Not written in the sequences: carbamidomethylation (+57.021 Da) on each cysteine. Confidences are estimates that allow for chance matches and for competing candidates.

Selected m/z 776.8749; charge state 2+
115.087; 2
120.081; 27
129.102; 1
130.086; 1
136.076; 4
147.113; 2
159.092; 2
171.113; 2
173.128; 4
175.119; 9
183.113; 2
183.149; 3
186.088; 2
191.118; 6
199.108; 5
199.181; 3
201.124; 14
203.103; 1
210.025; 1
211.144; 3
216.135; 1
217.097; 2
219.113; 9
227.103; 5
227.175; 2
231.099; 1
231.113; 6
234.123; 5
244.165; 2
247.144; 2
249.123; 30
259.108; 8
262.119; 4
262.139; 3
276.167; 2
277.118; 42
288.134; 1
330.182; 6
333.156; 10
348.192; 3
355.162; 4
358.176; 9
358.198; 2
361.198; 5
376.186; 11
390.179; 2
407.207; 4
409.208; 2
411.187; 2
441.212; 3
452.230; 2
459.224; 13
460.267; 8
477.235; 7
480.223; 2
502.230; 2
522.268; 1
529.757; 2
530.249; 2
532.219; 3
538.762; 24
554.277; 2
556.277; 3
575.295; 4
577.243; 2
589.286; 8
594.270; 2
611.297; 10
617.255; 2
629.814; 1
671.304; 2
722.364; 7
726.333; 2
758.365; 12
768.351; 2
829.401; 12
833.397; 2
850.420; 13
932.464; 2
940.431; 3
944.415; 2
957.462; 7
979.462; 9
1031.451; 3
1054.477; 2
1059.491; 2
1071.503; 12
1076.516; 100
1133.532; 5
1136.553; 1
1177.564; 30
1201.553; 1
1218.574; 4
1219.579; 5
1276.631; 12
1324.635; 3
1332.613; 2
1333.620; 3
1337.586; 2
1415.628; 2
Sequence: EFVTPEQFDVWR, 99%
Mods: none | Calculated monoisotopic mass: 1551.7358 Da | Mass error: -0.4 ppm | From protein: Lipoyl synthase 1 (lipA1, P72980) | Location: 243-254 | Neutral mass: 1551.735 Da | Order not shown by the fragments: E1-F2
Matched peaks:
175.12 → y1
361.20 → y2
460.27 → y3
575.30 → y4
722.36 → y5
850.42 → y6
979.46 → y7
1076.52 → y8
538.76 → y8++
1177.56 → y9
589.29 → y9++
1276.63 → y10
277.12 → b2
376.19 → b3
477.24 → b4
833.40 → y6-NH3
1059.49 → y8-NH3
529.76 → y8-H2O++
530.25 → y8-NH3++
629.81 → y10-H2O++
259.11 → b2-H2O
358.18 → b3-H2O
459.22 → b4-H2O
556.28 → b5-H2O
249.12 → a2
348.19 → a3
171.11 → int. TP-CO
173.13 → int. VT-CO
183.11 → int. VT-H2O
199.11 → int. TP
201.12 → int. VT
227.10 → int. PE
247.14 → int. FV
355.16 → int. PEQ
502.23 → int. PEQF
617.26 → int. PEQFD
120.08 → imm(F)
159.09 → imm(W)

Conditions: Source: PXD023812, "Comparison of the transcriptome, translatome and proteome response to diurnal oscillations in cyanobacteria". The sample was taken from Synechocystis sp. PCC 6803 substr. GT-I. Sample details: strain: PCC 6803 substrain GT-I; material: cells; medium: BG-11; setting: turbidostat photobioreactor, artificial day-night light regime, 7% CO2. Cleavage enzyme: trypsin. The peptide ions were fragmented by HCD; the mass spectrometer was Q Exactive HF.